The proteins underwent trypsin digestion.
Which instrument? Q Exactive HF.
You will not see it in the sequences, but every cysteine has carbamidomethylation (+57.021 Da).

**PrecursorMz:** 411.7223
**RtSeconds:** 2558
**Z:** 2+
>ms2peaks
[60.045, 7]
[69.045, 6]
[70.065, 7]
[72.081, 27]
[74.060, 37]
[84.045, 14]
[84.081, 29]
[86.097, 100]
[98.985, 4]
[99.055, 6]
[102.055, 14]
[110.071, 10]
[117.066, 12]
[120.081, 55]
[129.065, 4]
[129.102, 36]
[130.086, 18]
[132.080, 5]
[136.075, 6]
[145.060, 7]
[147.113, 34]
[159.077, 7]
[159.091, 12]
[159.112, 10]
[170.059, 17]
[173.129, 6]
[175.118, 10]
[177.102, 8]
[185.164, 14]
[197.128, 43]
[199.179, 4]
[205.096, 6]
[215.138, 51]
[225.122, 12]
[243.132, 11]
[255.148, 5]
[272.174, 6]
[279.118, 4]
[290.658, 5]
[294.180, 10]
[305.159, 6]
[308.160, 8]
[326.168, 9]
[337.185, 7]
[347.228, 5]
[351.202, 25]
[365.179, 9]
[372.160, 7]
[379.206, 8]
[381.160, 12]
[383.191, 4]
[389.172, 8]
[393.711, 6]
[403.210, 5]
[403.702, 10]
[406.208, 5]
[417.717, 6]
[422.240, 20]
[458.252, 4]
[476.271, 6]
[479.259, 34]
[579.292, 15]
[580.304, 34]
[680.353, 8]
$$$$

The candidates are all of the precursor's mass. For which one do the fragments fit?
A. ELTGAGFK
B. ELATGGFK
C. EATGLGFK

Answer A: ELTGAGFK. Matched b and y ions per candidate: 8 for A, 6 for B and 3 for C.

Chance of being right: 0.99
Explained peaks: 147.113 y1, 294.180 y2, 351.202 y3, 422.240 y4, 479.259 y5, 580.304 y6, 290.658 y6++, 243.132 b2, 129.102 y1-H2O, 130.086 y1-NH3, 225.122 b2-H2O, 326.168 b3-H2O, 383.191 b4-H2O, 102.055 a1, 215.138 a2, 403.210 p-NH3++, 129.065 internal GA, 159.077 internal TG, 177.102 internal GF-CO, 205.096 internal GF, 74.060 immonium T, 84.045 immonium E-H2O, 84.081 immonium K-NH3, 86.097 immonium L/I, 120.081 immonium F